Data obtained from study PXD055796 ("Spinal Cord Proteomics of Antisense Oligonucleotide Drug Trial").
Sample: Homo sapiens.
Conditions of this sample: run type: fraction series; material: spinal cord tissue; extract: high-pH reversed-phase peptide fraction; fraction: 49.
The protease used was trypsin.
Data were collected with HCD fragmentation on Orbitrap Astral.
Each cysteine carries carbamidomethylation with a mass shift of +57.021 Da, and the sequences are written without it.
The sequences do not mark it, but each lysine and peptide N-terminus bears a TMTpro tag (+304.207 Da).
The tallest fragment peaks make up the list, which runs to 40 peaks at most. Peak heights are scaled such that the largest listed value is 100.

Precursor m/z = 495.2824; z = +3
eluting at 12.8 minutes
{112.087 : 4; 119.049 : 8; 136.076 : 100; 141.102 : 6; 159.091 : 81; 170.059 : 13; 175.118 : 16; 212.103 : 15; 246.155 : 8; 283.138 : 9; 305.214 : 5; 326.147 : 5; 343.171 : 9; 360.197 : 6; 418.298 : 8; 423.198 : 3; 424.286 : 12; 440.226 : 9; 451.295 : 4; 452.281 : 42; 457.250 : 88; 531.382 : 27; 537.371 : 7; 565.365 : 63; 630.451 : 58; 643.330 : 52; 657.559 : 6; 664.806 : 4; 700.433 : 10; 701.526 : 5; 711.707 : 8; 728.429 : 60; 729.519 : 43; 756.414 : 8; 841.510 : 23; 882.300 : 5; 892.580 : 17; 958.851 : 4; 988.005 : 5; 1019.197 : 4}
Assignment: FLYIWPNAR 99%
Mods: only the fixed ones
Theoretical neutral mass: 1482.8308 Da
Intensity explained: 73%
Cleavages seen: 8 of 8
Source protein: Methylcrotonoyl-CoA carboxylase beta chain, mitochondrial (MCCC2, Q9HCC0)
Observed mass: 1482.825 Da
Peak assignments: 175.118 = y1, 246.155 = y2, 360.197 = y3, 457.250 = y4, 643.330 = y5, 756.414 = y6, 452.281 = b1, 565.365 = b2, 728.429 = b3, 841.510 = b4, 343.171 = y3-17, 440.226 = y4-17, 424.286 = a1, 537.371 = a2, 700.433 = a3, 212.103 = internal-PN, 283.138 = internal-PNA, 112.087 = imm. R-17, 136.076 = imm. Y, 159.091 = imm. W, 305.214 = tag ion